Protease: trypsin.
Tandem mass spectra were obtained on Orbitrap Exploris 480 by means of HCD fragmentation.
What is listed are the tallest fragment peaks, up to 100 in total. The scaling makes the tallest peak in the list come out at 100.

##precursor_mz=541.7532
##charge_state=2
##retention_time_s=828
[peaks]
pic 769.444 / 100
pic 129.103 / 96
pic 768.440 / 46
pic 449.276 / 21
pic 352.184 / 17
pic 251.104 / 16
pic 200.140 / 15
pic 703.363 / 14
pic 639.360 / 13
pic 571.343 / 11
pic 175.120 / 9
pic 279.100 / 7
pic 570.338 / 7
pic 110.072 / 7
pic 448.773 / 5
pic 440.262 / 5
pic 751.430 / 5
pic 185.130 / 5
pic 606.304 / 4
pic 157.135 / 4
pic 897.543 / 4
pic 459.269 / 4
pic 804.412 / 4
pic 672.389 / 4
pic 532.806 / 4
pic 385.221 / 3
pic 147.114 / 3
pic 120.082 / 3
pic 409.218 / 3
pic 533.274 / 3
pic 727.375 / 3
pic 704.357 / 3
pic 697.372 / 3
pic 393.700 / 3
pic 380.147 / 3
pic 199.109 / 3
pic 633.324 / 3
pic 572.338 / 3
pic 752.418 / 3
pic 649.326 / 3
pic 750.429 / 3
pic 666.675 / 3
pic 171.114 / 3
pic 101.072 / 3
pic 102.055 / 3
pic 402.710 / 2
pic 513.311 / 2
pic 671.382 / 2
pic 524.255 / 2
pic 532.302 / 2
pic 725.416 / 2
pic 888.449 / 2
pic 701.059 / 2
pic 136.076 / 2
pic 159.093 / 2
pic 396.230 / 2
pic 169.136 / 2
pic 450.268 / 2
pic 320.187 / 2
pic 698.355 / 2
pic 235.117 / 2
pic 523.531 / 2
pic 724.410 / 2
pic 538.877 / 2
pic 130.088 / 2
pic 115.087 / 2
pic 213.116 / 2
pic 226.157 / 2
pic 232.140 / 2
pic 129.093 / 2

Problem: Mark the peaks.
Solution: 175.120 y1 | 459.269 y4 | 606.304 y5 | 703.363 y6 | 352.184 y6 2+ | 804.412 y7 | 402.710 y7 2+ | 279.100 b2 | 380.147 b3 | 385.221 y3-NH3 | 639.360 y6-CH4SO | 320.187 y6-CH4SO 2+ | 393.700 y7-H2O 2+ | 251.104 a2 | 136.076 immonium Y

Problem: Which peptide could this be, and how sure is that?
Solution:
1) DYTPM(ox)GLNR [99%]

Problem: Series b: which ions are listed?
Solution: b2 and b3.